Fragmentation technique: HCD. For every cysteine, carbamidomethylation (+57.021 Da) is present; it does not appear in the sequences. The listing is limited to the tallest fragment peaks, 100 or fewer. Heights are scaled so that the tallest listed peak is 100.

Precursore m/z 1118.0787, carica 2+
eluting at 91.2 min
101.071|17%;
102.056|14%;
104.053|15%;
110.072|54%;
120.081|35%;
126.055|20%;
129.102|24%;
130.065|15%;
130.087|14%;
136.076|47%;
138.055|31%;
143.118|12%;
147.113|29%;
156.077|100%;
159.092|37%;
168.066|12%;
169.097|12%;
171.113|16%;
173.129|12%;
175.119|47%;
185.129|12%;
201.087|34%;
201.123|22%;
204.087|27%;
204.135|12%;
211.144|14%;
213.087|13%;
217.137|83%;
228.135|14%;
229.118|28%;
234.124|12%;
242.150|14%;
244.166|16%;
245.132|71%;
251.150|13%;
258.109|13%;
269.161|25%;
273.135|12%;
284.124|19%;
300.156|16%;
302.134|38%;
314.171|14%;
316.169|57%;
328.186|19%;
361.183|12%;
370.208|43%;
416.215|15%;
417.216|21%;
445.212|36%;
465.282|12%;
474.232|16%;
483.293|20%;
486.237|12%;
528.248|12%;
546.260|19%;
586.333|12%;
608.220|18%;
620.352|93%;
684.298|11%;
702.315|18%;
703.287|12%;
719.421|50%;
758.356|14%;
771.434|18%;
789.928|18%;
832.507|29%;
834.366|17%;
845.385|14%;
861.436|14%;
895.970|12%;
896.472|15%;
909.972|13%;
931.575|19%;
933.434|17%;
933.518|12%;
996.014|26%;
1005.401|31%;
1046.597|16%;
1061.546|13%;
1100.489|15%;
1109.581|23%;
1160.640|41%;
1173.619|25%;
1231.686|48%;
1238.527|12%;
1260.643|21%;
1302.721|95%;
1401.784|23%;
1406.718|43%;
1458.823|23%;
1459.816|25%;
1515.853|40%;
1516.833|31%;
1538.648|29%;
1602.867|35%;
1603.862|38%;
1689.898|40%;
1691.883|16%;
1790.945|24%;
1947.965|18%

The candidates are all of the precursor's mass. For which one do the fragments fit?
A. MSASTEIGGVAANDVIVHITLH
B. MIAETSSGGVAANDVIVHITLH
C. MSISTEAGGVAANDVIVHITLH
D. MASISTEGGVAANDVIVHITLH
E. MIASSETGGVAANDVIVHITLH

The answer is MIAETSSGGVAANDVIVHITLH, option B. Looking at matched b and y ions, we get 17 for A, 25 for B, 17 for C, 17 for D and 20 for E.

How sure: 99%
Assigned peaks: 156.077 [y1], 1302.721 [y12], 620.352 [y5], 217.137 [a2], 245.132 [b2], 316.169 [b3], 110.072 [immonium H], 719.421 [y6], 1231.686 [y11], 370.208 [y3], 1160.640 [y10], 1689.898 [y17], 1603.862 [y16 iso1], 302.134 [int(AET)], 445.212 [b4], 1602.867 [y16], 201.087 [int(AE)], 832.507 [y7], 996.014 [y20++], 1459.816 [y14 iso1], 269.161 [y2], 1790.945 [y18], 1401.784 [y13], 1458.823 [y14], 417.216 [a4], 483.293 [y4], 546.260 [b5], 931.575 [y8], 328.186 [int(DVI)], 284.124 [int(AET-H2O)], 702.315 [b7-H2O], 834.366 [b9], 933.434 [b10], 171.113 [int(VA)], 1046.597 [y9], 104.053 [immonium M], 896.472 [y18++ iso1], 228.135 [int(GVA)], 102.056 [immonium E], 242.150 [int(VAA)], 314.171 [int(IAE)], 251.150 [y2-H2O], 465.282 [y4-H2O], 185.129 [int(IA)], 143.118 [int(VA-CO)], 895.970 [y18++], 528.248 [b5-H2O]